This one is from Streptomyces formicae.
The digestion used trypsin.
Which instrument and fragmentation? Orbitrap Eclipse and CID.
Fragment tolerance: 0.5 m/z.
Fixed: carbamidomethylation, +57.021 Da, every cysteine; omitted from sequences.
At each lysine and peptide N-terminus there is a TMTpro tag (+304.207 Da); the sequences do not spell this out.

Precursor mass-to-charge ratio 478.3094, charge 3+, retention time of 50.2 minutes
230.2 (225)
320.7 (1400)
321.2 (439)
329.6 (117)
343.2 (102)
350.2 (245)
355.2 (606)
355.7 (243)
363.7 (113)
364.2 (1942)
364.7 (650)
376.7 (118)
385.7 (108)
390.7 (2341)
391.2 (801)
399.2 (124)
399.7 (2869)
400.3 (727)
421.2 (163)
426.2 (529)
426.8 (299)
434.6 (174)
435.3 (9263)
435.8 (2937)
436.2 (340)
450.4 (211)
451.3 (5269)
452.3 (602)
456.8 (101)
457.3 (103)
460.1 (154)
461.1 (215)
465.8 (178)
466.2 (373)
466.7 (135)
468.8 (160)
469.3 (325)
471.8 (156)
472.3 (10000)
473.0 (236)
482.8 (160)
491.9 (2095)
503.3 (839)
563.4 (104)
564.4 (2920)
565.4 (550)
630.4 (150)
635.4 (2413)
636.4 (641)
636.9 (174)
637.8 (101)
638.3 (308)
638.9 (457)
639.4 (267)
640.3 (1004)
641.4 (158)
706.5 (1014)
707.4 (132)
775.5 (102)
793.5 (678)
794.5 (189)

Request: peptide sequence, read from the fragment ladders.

Charge 3+ and m/z 478.3094 put the neutral mass of the precursor at 1431.906 Da.

y series | from C-terminus | start H2O + H+ (19.018):
y1 451.3: +432.3 = K(+304.21)
y2 564.4: +113.1 = L/I
y3 635.4: +71.0 = A
y4 706.5: +71.1 = A
y5 793.5: +87.0 = S
Subtracting the last y ion from MH+: 639.4 = residues left unassigned

Take a proton (1.007) as the start and read the b series from the N-terminus:
b2 503.3: +502.3 = maybe P + T, or V + V, after taking off the terminal +304.21; order not shown
b3 640.3: +137.0 = H

The steps fix (502.3 Da)HSAALK, where a mass stands for residues that they leave open. L is written for L/I.

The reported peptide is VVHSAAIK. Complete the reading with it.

The gap of 502.3 is [TMTpro]-VV, calculated 502.344.
Calculated mass 1431.906 Da; observed 1431.906 Da.

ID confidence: very strong
Assigned peaks: 320.7 b3^2+ | 355.2 b4-H2O^2+ | 364.2 b4^2+ | 390.7 b5-H2O^2+ | 399.7 b5^2+ | 426.2 b6-H2O^2+ | 435.3 b6^2+ | 451.3 y1 | 452.3 y1 isotope | 472.3 precursor-H2O^3+ | 491.9 b7^2+ | 503.3 b2 | 564.4 y2 | 565.4 y2 isotope | 635.4 y3 | 636.4 y3 isotope | 640.3 b3 | 641.4 b3 isotope | 706.5 y4 | 707.4 y4 isotope | 793.5 y5 | 794.5 y5 isotope